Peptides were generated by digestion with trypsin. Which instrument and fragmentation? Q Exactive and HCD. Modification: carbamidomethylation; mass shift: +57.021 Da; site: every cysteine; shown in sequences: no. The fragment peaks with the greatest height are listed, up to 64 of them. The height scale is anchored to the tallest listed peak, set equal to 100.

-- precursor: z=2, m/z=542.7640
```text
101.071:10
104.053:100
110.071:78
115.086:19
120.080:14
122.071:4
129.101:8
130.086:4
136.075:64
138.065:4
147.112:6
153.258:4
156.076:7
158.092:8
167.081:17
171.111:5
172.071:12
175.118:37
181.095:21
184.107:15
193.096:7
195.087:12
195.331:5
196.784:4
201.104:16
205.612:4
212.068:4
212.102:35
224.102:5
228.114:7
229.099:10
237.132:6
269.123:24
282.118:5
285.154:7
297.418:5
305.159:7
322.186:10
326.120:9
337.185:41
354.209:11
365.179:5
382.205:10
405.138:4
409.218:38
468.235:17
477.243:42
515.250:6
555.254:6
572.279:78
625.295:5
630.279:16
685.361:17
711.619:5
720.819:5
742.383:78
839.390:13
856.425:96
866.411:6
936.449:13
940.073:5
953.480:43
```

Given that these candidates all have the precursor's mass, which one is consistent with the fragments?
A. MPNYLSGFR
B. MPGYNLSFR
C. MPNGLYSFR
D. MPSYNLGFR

Answer: C (MPNGLYSFR). Number of matched b and y ions: 7 for A, 7 for B, 10 for C and 6 for D.

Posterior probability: 99%
Interpreted peaks:
104.053	imm(M)
120.080	imm(F)
136.075	imm(Y)
158.092	y1-NH3+
171.111	internal-GL
172.071	internal-NG
175.118	y1+
184.107	internal-PN-CO
201.104	a2+
212.102	internal-PN
229.099	b2+
269.123	internal-PNG
285.154	internal-NGL
305.159	y2-NH3+
322.186	y2+
382.205	internal-PNGL
409.218	y3+
468.235	y8-H2O++
477.243	y8++
555.254	y4-NH3+
572.279	y4+
685.361	y5+
742.383	y6+
856.425	y7+
936.449	y8-NH3+
953.480	y8+